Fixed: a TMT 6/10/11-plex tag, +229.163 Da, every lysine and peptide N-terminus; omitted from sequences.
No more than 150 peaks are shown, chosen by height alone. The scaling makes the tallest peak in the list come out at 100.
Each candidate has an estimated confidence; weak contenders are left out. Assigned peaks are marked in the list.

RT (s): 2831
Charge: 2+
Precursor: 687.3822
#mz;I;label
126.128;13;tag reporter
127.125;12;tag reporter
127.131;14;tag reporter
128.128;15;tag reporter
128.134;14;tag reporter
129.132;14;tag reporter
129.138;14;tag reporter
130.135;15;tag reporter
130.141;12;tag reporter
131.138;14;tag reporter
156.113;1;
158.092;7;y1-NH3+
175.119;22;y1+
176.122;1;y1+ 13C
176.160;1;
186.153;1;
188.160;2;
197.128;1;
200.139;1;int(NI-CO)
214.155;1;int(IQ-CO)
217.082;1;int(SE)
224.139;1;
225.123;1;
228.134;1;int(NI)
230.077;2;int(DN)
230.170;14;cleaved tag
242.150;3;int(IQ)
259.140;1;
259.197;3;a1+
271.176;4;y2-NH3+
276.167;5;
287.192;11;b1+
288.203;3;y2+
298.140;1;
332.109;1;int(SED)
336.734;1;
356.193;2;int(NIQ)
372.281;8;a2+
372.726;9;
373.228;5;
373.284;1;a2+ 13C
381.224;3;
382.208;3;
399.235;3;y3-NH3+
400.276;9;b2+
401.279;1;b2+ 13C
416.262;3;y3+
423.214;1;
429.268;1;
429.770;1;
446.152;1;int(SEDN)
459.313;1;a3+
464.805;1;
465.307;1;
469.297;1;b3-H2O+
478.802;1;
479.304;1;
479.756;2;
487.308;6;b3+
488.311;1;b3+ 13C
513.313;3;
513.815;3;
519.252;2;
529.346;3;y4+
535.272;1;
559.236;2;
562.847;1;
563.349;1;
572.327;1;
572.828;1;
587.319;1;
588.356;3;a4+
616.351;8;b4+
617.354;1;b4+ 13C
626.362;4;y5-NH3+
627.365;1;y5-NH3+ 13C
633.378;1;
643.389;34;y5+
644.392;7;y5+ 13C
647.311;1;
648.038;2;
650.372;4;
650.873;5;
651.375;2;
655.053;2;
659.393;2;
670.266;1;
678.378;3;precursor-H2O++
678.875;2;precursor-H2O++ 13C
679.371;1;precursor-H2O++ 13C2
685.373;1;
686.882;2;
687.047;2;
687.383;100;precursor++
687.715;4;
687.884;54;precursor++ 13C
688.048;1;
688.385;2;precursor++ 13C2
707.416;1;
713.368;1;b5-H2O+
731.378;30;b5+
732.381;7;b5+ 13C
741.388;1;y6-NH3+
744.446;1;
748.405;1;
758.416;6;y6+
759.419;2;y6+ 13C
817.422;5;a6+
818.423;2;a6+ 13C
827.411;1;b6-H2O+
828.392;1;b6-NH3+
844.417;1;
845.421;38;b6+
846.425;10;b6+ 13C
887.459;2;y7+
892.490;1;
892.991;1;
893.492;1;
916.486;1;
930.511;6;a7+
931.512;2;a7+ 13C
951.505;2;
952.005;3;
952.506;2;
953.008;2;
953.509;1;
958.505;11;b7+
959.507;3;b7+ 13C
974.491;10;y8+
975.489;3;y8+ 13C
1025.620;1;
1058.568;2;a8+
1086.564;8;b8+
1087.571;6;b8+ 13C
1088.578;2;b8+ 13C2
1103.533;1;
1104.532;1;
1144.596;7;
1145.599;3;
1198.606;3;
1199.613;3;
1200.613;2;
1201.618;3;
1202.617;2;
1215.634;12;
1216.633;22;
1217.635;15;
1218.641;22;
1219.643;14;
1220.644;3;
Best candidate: GISEDNIQLR (0.99)
Molecular formula: C55[13C]4H101N16[15N]O20; Precursor error: -1.1 ppm; Explained intensity: 74%; Neutral mass: 1372.750 Da

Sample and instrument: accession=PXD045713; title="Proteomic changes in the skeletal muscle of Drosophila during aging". Source organism: Drosophila melanogaster. Experimental condition: run type: fraction series; strain: w1118; material: thorax (skeletal muscle), male; mixed conditions: age 1 week and 8 weeks; fraction: 7. The digestion used trypsin. MS/MS on Orbitrap Fusion, fragmentation by HCD.